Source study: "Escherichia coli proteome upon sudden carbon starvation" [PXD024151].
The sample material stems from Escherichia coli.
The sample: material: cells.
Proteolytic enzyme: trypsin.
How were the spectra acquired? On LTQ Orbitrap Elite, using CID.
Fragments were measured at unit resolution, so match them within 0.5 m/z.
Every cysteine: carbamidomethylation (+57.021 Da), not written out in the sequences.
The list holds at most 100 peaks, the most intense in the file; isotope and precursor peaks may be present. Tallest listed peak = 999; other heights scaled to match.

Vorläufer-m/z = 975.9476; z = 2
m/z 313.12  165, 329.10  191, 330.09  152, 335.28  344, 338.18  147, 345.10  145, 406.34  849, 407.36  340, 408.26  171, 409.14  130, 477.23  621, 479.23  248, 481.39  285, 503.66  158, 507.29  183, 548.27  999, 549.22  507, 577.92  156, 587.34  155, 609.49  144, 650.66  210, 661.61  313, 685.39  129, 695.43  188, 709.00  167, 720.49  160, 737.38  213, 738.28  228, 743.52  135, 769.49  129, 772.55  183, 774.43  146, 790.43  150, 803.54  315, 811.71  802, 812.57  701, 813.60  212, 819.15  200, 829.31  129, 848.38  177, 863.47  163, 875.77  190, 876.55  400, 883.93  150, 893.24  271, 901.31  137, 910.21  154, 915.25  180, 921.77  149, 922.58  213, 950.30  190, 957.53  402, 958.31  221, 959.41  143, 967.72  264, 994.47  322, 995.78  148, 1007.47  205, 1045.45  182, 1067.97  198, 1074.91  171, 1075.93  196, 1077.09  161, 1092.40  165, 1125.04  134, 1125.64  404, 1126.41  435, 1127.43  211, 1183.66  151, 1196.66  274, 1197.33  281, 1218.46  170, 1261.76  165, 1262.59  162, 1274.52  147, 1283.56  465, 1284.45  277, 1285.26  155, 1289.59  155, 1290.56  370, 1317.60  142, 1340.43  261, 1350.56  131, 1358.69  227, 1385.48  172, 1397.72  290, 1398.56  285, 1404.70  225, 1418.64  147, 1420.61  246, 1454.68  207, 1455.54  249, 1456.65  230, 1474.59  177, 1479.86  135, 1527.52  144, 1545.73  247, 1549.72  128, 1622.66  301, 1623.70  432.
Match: EAQPAGNSAMM(+15.99)DALAAAMGK
How sure: fairly high
Mods: oxidation on M11 | Precursor mass error: +8.3 ppm | Intensity explained: 31% | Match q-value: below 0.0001 | Organism: Escherichia coli | Precursor neutral mass: 1949.881 Da | Order taken from the database: E1-Q3, P4-A5, M11-A13, M18-K20
What each peak is:
b3	329.10
y3	335.28
y4	406.34
y5	477.23
b5-H2O	479.23
y6	548.27
y7	661.61
b8-H2O	737.38
b10	957.53
y10	994.47
y11	1125.64
y12	1196.66
y13	1283.56
y13 iso1	1284.45
b13	1290.56
y14	1397.72
y14 iso1	1398.56
y15	1454.68
b16	1545.73
y17	1622.66